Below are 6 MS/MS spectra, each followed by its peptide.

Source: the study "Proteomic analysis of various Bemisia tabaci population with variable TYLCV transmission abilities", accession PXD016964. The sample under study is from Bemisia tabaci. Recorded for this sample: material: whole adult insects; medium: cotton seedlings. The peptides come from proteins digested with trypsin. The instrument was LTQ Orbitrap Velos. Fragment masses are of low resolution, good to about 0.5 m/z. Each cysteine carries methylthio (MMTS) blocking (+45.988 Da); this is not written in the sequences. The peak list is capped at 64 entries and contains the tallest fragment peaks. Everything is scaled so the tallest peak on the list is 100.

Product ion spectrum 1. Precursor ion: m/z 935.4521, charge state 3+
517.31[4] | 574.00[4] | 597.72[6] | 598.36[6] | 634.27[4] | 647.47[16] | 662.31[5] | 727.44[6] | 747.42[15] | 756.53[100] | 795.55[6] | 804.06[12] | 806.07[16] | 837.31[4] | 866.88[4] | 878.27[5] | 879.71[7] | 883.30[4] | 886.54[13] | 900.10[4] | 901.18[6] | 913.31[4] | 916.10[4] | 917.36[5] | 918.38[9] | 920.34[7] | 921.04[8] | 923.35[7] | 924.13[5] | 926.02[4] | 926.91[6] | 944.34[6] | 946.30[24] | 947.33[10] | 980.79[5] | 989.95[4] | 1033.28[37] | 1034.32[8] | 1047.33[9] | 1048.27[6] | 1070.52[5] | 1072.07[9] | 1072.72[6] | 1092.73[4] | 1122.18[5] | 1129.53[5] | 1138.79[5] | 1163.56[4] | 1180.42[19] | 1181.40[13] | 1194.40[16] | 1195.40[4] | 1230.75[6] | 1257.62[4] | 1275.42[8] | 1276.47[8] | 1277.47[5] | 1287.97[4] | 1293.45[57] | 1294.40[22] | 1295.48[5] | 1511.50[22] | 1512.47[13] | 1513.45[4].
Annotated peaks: 946.30 = y_9, 1033.28 = y_10, 1180.42 = y_11, 1511.50 = y_14, 756.53 = y_14 2+, 806.07 = y_15 2+, 1072.07 = y_20 2+, 662.31 = b_6, 918.38 = b_9, 1047.33 = b_10, 1194.40 = b_11, 1293.45 = b_12, 886.54 = b_16 2+, 1129.53 = b_21 2+, 747.42 = y_14-H2O 2+, 1275.42 = b_12-H2O, 921.04 = b_17-H2O 2+, 947.33 = y_9 M+1, 1034.32 = y_10 M+1, 1048.27 = b_10 M+1, 1181.40 = y_11 M+1, 1195.40 = b_11 M+1, 1294.40 = b_12 M+1, 1512.47 = y_14 M+1
Match: FSTLNVNAAEFVPSFFSPSQSDSPTK
Probability: 90%
Molecular formula: C127H186N30O42; Precursor error: +0.1 ppm; Intensity explained: 67%; From protein: Tr-type G domain-containing protein (BEMITA_LOCUS4485, A0A9P0EZ78)

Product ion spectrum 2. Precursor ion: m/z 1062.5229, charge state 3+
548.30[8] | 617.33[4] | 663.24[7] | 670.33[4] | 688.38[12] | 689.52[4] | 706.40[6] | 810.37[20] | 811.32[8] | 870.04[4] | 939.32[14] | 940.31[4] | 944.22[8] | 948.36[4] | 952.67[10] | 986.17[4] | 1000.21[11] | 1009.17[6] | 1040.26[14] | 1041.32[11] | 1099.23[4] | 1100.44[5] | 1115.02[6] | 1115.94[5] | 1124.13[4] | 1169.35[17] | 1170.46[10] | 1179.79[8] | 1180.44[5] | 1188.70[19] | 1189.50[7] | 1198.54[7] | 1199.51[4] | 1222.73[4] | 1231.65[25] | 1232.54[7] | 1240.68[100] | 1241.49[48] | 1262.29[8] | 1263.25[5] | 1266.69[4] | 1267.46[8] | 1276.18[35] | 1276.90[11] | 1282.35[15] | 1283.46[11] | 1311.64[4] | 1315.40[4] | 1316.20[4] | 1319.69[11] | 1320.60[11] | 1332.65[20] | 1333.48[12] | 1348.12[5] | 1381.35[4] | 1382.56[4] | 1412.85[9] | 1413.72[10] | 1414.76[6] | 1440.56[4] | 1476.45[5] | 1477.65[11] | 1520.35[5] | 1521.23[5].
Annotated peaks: 548.30 = y_5, 663.24 = y_6, 810.37 = y_7, 939.32 = y_8, 1040.26 = y_9, 1169.35 = y_10, 1282.35 = y_11, 1240.68 = y_22 2+, 1276.18 = y_23 2+, 1332.65 = y_24 2+, 706.40 = b_7, 952.67 = b_18 2+, 1009.17 = b_19 2+, 1124.13 = b_21 2+, 1188.70 = b_22 2+, 1262.29 = b_23 2+, 1319.69 = b_24 2+, 1348.12 = b_25 2+, 1412.85 = b_26 2+, 1520.35 = b_28 2+, 1477.65 = y_13-NH3, 1231.65 = y_22-H2O 2+, 688.38 = b_7-H2O, 1000.21 = b_19-H2O 2+, 1179.79 = b_22-H2O 2+, 1267.46 = y_23-NH3 2+ or y_23-H2O 2+, 689.52 = b_7-H2O M+1, 811.32 = y_7 M+1, 940.31 = y_8 M+1, 1041.32 = y_9 M+1, 1170.46 = y_10 M+1, 1283.46 = y_11 M+1
Match: GTVTYIAPPGNYKVDDIVLETEFDGEQSK
Probability: 99%
Molecular formula: C142H217N33O50; Precursor error: +0.5 ppm; Intensity explained: 67%; From protein: H(+)-transporting two-sector ATPase (BEMITA_LOCUS5274, A0A7S5HGG1)

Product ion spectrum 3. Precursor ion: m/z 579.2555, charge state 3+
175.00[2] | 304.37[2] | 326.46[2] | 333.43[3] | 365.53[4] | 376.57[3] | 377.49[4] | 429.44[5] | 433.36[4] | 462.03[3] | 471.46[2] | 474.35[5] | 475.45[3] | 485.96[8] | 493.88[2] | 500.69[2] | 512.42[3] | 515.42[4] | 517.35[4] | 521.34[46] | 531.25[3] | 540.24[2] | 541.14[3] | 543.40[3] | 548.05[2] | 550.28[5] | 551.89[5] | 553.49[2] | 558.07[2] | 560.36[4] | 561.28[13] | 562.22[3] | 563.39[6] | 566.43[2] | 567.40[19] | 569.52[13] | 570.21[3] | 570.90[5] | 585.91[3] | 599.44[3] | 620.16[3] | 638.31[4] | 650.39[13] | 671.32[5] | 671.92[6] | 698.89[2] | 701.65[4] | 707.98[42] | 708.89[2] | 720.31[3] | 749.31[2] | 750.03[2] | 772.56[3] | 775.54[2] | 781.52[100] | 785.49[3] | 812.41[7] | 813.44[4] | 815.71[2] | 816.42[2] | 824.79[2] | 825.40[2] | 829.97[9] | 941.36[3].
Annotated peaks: 512.42 = y_8 2+, 585.91 = y_9 2+, 650.39 = y_10 2+, 707.98 = y_11 2+, 521.34 = y_12 3+, 561.28 = y_4-NH3, 781.52 = y_12 2+ or b_13 2+, 562.22 = y_4-NH3 M+1
Match: SSFDEM[+15.9949]TENTQFKR
Probability: 99%
Molecular formula: C72H110N20O28S; Precursor error: -4.2 ppm; Intensity explained: 51%; From protein: 2-oxoglutarate dehydrogenase complex component E1 (BEMITA_LOCUS5149, A0A9P0F2D5)

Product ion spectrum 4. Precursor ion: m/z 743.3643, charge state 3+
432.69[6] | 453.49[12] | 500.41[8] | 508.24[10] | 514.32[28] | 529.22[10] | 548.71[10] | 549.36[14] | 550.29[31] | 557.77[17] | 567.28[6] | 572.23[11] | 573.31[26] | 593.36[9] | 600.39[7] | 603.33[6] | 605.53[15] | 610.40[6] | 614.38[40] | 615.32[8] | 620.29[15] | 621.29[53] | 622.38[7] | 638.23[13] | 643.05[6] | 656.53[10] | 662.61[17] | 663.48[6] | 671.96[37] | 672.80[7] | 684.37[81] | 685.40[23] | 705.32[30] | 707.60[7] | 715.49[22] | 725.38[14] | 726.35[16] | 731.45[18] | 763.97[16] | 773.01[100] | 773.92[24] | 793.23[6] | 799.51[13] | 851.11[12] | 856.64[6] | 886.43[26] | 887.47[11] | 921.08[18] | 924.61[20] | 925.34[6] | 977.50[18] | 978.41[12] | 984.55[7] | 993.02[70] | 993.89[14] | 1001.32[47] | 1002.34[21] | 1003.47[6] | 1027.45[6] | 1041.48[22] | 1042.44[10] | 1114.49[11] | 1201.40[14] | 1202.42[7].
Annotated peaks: 684.37 = y_6, 799.51 = y_7, 886.43 = y_8, 1001.32 = y_9, 1201.40 = y_11, 851.11 = y_16 2+, 924.61 = y_17 2+, 993.02 = y_18 2+, 705.32 = y_19 3+, 793.23 = b_7, 432.69 = b_8 2+, 1027.45 = b_9, 514.32 = b_9 2+, 614.38 = b_11 2+, 671.96 = b_12 2+, 715.49 = b_13 2+, 773.01 = b_14 2+, 921.08 = b_17 2+, 977.50 = b_18 2+, 1041.48 = b_19 2+, 567.28 = b_5-H2O, 638.23 = b_6-H2O, 763.97 = b_14-H2O 2+, 557.77 = y_10 2+ or b_10 2+, 662.61 = y_18 3+ or b_12-H2O 2+, 1114.49 = b_10 or y_10, 685.40 = y_6 M+1, 887.47 = y_8 M+1, 1002.34 = y_9 M+1, 1202.42 = y_11 M+1
Match: DKHFGAHAYSIDSDPAQIQK
Probability: 99%
Molecular formula: C98H146N28O32; Precursor error: +2.4 ppm; Intensity explained: 64%; From protein: Peptidase C1A papain C-terminal domain-containing protein (BEMITA_LOCUS5448, A0A9P0F049)

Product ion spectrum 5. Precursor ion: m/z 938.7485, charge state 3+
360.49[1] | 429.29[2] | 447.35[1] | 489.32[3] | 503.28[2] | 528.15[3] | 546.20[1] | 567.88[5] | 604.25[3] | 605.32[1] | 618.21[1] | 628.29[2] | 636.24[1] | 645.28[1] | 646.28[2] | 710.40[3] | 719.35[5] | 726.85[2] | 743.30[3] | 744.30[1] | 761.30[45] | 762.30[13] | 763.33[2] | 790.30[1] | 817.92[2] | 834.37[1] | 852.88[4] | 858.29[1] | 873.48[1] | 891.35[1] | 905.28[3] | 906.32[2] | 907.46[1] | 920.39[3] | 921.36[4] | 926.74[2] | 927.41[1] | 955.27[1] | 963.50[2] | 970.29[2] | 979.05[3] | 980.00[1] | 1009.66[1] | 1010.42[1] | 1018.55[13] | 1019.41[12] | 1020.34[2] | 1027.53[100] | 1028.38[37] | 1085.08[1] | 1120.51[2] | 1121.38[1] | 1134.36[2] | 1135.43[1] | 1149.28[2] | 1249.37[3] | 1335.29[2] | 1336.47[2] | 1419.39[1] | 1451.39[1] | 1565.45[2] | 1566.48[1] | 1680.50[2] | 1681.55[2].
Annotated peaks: 489.32 = y_4, 604.25 = y_5, 719.35 = y_6, 905.28 = y_8, 567.88 = y_10 2+, 1249.37 = y_11, 710.40 = y_13 2+, 979.05 = y_18 2+, 1027.53 = y_19 2+, 1120.51 = y_21 2+, 852.88 = y_24 3+, 646.28 = b_6, 761.30 = b_7, 921.36 = y_17-H2O 2+, 1018.55 = y_19-H2O 2+, 743.30 = b_7-H2O, 605.32 = y_5 M+1, 744.30 = b_7-H2O M+1, 762.30 = b_7 M+1, 906.32 = y_8 M+1
Match: [+42.0106]-TDTSKADPPPQTNGIDNDADDDERGK
Probability: 99%
Molecular formula: C112H176N34O51; Precursor error: +0.5 ppm; Intensity explained: 66%; From protein: Class II aldolase/adducin N-terminal domain-containing protein (BEMITA_LOCUS12856, A0A9P0F8T5)

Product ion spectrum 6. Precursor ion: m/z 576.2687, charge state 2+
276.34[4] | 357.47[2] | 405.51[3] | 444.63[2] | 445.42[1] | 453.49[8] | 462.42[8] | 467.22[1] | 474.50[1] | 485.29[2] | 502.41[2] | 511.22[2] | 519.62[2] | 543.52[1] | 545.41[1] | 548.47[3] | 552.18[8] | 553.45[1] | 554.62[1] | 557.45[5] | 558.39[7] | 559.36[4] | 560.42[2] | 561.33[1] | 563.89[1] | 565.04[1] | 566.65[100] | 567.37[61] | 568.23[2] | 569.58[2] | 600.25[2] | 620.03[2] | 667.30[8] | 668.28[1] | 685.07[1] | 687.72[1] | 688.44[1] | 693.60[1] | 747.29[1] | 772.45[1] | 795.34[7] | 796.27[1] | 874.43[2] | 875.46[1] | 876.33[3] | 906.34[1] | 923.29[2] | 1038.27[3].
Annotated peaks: 276.34 = y_2, 552.18 = y_4, 667.30 = y_5, 795.34 = y_6, 923.29 = y_7, 462.42 = y_7 2+, 1038.27 = y_8, 519.62 = y_8 2+, 876.33 = b_7, 453.49 = y_7-H2O 2+, 567.37 = prec-H2O 2+, 668.28 = y_5 M+1, 796.27 = y_6 M+1
Match: IDQQDFETR
Probability: 99%
Molecular formula: C48H74N14O19; Precursor error: -2.3 ppm; Intensity explained: 41%; From protein: Alpha-mannosidase (BEMITA_LOCUS11666, A0A7S5LK38)